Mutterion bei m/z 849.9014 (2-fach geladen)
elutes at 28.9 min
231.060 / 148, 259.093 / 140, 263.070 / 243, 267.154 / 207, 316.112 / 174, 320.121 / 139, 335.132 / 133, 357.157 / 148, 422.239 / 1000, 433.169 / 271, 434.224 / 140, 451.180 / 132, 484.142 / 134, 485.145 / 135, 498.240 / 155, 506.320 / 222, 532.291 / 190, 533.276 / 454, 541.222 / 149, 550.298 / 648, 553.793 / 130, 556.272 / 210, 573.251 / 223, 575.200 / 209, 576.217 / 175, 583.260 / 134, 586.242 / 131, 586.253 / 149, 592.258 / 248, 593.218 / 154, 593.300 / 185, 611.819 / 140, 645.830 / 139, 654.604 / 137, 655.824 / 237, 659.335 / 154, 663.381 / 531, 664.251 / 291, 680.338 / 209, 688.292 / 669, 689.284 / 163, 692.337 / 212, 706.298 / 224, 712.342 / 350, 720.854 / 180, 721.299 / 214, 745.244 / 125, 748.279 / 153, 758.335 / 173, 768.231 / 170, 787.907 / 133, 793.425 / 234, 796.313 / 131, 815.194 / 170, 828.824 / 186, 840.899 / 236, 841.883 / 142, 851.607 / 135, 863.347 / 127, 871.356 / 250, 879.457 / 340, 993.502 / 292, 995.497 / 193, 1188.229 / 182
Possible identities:
1) EEGYNLNSEIQFKQ 0.99
Mods: none
Elemental formula: C74H111N19O27
Calculated monoisotopic mass: 1697.7897 Da
Precursor mass error: -0.8 ppm
Explained intensity: 44%
Backbone bonds with an ion: 8 of 13
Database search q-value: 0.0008
Species: Cicer arietinum
Observed mass: 1697.788 Da
Stretches of unproven order: Y4-N5, S8-E9, F12-Q14
Fragment annotation: 422.239 = y3; 688.292 = b6-H2O; 550.298 = y4; 663.381 = y5; 533.276 = y4-NH3; 712.342 = y12-NH3++; 879.457 = y7; 993.502 = y8; 840.899 = p-H2O++; 706.298 = b6; 692.337 = y11++; 575.200 = b5-H2O; 720.854 = y12++; 316.112 = b3; 689.284 = b6-NH3; 593.218 = b5; 259.093 = b2; 335.132 = internal GYN; 553.793 = y9++

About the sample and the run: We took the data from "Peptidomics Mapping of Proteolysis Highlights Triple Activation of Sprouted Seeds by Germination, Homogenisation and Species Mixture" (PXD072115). These spectra were measured on timsTOF Pro.